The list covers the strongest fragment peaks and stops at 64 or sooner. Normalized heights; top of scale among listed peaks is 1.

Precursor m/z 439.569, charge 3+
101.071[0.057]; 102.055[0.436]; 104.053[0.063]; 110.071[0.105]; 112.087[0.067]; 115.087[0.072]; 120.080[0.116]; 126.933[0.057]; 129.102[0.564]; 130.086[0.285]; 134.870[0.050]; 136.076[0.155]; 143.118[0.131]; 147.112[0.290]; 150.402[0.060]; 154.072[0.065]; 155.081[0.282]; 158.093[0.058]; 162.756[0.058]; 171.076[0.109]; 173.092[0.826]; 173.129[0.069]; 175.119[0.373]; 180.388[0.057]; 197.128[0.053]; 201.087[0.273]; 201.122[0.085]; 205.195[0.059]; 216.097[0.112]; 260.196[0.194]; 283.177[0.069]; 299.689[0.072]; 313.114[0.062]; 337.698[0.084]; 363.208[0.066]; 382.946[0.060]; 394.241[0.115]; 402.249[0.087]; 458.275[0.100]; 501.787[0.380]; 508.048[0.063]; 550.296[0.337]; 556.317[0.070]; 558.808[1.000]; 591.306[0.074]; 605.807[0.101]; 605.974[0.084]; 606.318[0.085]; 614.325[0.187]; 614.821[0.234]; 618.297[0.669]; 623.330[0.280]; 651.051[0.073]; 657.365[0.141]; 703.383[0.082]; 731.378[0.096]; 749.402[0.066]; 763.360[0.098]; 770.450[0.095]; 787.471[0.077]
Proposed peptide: AENSQLTERIR (prob. 99%)
Modified residues: none
Monoisotopic mass: 1315.6844 Da
Backbone bonds with an ion: 7 of 10
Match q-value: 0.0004
Measured neutral mass: 1315.685 Da
Stretches of unproven order: T7-I10
Annotated peaks:
- 175.119: y1
- 337.698: y5++
- 787.471: y6
- 394.241: y6++
- 458.275: y7++
- 501.787: y8++
- 558.808: y9++
- 623.330: y10++
- 201.087: b2
- 158.093: y1-NH3
- 556.317: y4-NH3
- 657.365: y5-NH3
- 770.450: y6-NH3
- 550.296: y9-NH3++
- 614.325: y10-H2O++
- 614.821: y10-NH3++
- 173.092: a2
- 216.097: int SQ
- 101.071: Imm-Q
- 102.055: Imm-E
- 112.087: Imm-R-NH3

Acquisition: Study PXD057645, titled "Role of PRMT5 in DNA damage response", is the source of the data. Derived from Homo sapiens. Sample conditions: treatment: untreated. Peptides were generated by digestion with trypsin. The peptide ions were fragmented by HCD; the mass spectrometer was Orbitrap Exploris 240.